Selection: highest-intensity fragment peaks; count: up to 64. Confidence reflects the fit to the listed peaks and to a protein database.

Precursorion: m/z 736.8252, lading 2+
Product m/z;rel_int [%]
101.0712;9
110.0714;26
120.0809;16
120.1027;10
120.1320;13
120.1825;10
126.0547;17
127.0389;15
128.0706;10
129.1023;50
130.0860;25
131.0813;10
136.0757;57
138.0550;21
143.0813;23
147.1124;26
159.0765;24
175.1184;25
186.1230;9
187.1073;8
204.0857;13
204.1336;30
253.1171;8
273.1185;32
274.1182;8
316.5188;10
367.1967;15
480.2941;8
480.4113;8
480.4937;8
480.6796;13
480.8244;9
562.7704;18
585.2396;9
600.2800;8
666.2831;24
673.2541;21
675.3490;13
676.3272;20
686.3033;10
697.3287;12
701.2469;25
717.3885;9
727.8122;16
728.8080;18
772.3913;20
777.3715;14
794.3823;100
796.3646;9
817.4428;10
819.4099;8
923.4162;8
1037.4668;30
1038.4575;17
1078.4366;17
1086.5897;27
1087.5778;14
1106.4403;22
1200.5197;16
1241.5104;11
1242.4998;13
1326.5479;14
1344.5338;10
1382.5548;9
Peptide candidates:
1. TGNYNEPPPNYGK and a sodium ion in place of a proton (+21.982 Da), position not fixed by the fragments (0.90)
Species: Drosophila melanogaster | Neutral mass: 1471.636 Da
Matched peaks:
147.11: y1
204.13: y2
367.20: y3
675.35: y6
772.39: y7
923.42: y8
1037.47: y9
1200.52: y10
686.30: y12^2+
159.08: b2
273.12: b3
701.25: b6
1106.44: b10
1326.55: b12
129.10: y1-H2O
130.09: y1-NH3
186.12: y2-H2O
187.11: y2-NH3
131.08: a2
673.25: a6
727.81: precursor-H2O^2+
136.08: immonium Y

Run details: Organism of origin: Drosophila melanogaster. Enzymatic digestion was performed using trypsin. Spectra were recorded on Q Exactive using HCD fragmentation.